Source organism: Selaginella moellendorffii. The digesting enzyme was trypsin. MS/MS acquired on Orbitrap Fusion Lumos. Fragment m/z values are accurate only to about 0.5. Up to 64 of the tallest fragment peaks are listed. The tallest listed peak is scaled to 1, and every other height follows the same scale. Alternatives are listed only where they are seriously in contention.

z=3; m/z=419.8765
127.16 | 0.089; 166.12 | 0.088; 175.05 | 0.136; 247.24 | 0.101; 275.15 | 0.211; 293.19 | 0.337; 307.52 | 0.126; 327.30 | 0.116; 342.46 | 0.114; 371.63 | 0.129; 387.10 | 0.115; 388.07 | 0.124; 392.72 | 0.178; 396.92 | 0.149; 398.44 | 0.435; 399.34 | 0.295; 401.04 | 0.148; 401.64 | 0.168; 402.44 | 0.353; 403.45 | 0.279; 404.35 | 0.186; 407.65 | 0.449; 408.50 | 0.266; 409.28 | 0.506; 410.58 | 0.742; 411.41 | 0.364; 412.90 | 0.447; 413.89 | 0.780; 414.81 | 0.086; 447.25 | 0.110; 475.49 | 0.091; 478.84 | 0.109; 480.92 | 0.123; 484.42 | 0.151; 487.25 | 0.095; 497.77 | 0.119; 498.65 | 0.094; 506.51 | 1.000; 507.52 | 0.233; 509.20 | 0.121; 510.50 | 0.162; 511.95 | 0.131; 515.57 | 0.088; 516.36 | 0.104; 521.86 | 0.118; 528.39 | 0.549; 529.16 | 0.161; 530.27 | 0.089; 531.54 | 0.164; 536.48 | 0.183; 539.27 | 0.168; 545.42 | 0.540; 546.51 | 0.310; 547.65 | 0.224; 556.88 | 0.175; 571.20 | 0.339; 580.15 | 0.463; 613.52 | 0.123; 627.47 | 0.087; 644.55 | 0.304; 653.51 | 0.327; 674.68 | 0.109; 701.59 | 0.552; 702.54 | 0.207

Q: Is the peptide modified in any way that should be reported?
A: Yes; oxidation on M2.

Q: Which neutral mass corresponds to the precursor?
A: 1256.608 Da, from (m/z − 1.00728) × 3.

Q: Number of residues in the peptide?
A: A total of 11 residues.

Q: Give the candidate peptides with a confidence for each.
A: VM[+15.9949]TPAEESIHK (highly likely)

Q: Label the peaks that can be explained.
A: 484.42 -> y4 | 371.63 -> y6++ +EE | 407.65 -> y7++ +A | 506.51 -> y9++ +TP | 580.15 -> y10++ +M[+15.9949] | 247.24 -> b2 +VM[+15.9949] | 516.36 -> b5 +TPA | 413.89 -> precursor-H2O+++

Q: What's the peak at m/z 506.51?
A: What appears at m/z 506.51 is y9++, namely the last 9 residues (TPAEESIHK), charge 2+.

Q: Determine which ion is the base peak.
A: Peak at m/z 506.51, assigned y9++: the last 9 residues (TPAEESIHK), charge 2+.

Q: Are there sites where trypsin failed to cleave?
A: Zero.